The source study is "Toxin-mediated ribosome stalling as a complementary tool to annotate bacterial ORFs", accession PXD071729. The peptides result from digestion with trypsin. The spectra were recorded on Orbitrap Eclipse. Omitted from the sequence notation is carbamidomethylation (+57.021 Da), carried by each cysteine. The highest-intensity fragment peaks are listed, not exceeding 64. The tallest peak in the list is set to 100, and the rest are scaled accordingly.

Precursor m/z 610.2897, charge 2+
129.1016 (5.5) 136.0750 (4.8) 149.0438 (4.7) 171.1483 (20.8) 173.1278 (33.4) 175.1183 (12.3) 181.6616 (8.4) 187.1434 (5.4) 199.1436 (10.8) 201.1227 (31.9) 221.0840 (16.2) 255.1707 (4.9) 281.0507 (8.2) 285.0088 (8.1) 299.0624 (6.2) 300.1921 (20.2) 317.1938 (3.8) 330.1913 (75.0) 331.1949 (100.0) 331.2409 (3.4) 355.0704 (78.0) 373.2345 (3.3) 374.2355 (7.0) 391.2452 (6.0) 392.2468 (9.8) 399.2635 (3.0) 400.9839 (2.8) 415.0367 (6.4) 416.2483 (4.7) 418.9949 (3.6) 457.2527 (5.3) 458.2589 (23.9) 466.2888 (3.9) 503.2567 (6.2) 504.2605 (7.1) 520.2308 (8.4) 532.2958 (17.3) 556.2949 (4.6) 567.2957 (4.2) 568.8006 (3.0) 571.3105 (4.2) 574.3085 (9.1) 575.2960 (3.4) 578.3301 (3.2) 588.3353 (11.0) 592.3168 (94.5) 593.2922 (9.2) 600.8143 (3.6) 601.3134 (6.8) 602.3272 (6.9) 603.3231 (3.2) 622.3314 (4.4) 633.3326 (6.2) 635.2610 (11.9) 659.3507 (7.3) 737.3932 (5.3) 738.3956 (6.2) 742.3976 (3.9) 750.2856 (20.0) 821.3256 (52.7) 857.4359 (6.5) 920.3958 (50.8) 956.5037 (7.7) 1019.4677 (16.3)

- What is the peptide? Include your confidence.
  SLVVADDCQGR (confidence 99%)

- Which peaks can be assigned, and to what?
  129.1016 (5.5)[none] 136.0750 (4.8)[none] 149.0438 (4.7)[none] 171.1483 (20.8)[none] 173.1278 (33.4)[a2] 175.1183 (12.3)[y1] 181.6616 (8.4)[none] 187.1434 (5.4)[none] 199.1436 (10.8)[none] 201.1227 (31.9)[b2] 221.0840 (16.2)[none] 255.1707 (4.9)[none] 281.0507 (8.2)[none] 285.0088 (8.1)[none] 299.0624 (6.2)[none] 300.1921 (20.2)[b3] 317.1938 (3.8)[none] 330.1913 (75.0)[none] 331.1949 (100.0)[none] 331.2409 (3.4)[none] 355.0704 (78.0)[none] 373.2345 (3.3)[none] 374.2355 (7.0)[none] 391.2452 (6.0)[none] 392.2468 (9.8)[none] 399.2635 (3.0)[b4] 400.9839 (2.8)[none] 415.0367 (6.4)[none] 416.2483 (4.7)[none] 418.9949 (3.6)[none] 457.2527 (5.3)[none] 458.2589 (23.9)[none] 466.2888 (3.9)[none] 503.2567 (6.2)[none] 504.2605 (7.1)[none] 520.2308 (8.4)[y4] 532.2958 (17.3)[none] 556.2949 (4.6)[none] 567.2957 (4.2)[none] 568.8006 (3.0)[none] 571.3105 (4.2)[none] 574.3085 (9.1)[none] 575.2960 (3.4)[none] 578.3301 (3.2)[none] 588.3353 (11.0)[none] 592.3168 (94.5)[none] 593.2922 (9.2)[none] 600.8143 (3.6)[none] 601.3134 (6.8)[none] 602.3272 (6.9)[none] 603.3231 (3.2)[none] 622.3314 (4.4)[none] 633.3326 (6.2)[none] 635.2610 (11.9)[y5] 659.3507 (7.3)[none] 737.3932 (5.3)[none] 738.3956 (6.2)[none] 742.3976 (3.9)[none] 750.2856 (20.0)[y6] 821.3256 (52.7)[y7] 857.4359 (6.5)[none] 920.3958 (50.8)[y8] 956.5037 (7.7)[none] 1019.4677 (16.3)[y9]

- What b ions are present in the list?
  b2, b3 and b4.

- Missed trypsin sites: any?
  No site was missed.

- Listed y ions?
  y1, y4, y5, y6, y7, y8 and y9.